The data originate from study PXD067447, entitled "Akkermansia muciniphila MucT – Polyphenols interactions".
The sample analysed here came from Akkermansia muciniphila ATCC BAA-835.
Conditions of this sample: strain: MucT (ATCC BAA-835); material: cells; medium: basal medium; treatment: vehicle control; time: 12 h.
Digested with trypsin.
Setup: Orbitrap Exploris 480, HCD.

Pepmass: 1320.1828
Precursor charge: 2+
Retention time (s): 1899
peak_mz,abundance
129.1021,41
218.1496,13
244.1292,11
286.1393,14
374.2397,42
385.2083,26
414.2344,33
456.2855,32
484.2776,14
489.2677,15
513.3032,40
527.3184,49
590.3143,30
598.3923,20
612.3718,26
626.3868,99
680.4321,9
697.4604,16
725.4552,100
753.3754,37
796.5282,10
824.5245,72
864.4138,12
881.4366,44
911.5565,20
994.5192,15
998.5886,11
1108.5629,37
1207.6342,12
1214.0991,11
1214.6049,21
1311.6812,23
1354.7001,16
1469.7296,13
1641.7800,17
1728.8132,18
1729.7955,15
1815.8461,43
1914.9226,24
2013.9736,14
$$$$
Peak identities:
y2 218.1496
y4 374.2397
y5 489.2677
y6 590.3143
y7 753.3754
y8 881.4366
y9 994.5192
y10 1108.5629
y11 1207.6342
y12 1354.7001
y13 1469.7296
y15 1641.7800
y16 1728.8132
y17 1815.8461
y18 1914.9226
y19 2013.9736
y23++ 1214.0991
b4 456.2855
b5 527.3184
b6 626.3868
b7 725.4552
b8 824.5245
b9 911.5565
b10 998.5886
y1-H2O 129.1021
y8-NH3 864.4138
a6 598.3923
a7 697.4604
a8 796.5282
internal-KD 244.1292
internal-DAV 286.1393
internal-DAVV 385.2083
internal-KDAV 414.2344
y23++ M+1 1214.6049
Peptide: VLKDAVVVSSGDDFVNIQYTDGVAK (99%)
Molecular formula: C117H187N29O40; Monoisotopic mass: 2638.3490 Da; Precursor error: +0.8 ppm; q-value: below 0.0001; Protein: Uncharacterized protein (Amuc_1426, B2UKX5); Position in protein: 29-53; Precursor neutral mass: 2638.351 Da; Stretches of unproven order: V1-L2, K3-D4, G11-D12, G22-V23, A24-K25